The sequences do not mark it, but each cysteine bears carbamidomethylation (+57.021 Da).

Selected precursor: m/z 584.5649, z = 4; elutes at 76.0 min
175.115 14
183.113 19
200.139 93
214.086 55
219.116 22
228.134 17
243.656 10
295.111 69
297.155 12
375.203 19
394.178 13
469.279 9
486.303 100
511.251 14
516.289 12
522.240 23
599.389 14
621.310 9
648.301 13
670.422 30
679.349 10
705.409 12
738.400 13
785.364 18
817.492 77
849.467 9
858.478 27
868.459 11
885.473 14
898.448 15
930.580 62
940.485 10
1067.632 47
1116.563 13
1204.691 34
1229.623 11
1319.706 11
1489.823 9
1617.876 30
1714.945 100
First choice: NLFM[Oxidation]VPGAAVDHHIFALPTIR
Conf.: secure, 99%
Next best: n/a
Modifications: oxidation on M4 | Formula: C108H167N29O27S | Calculated mass: 2334.2307 Da | Error: -0.1 ppm | Cleavages seen: 14 of 20 | Species: Sordaria macrospora | Order not shown by the fragments: N1-L2, G7-A8, A9-V10, P18-R21
Annotation: 200.14 -> a2, 228.13 -> b2, 243.66 -> y4^2, 295.11 -> int. FM[Oxidation], 297.16 -> int. PGAA, 375.20 -> b3, 394.18 -> int. FM[Oxidation]V, 469.28 -> y4-NH3, 486.30 -> y4, 511.25 -> int. PGAAVD, 522.24 -> b4, 599.39 -> y5, 621.31 -> b5, 670.42 -> y6, 817.49 -> y7, 849.47 -> y16-NH3^2, 930.58 -> y8, 1067.63 -> y9, 1204.69 -> y10, 1319.71 -> y11, 1489.82 -> y13, 1617.88 -> y15, 1714.95 -> y16

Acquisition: Organism: Sordaria macrospora. Enzyme: trypsin.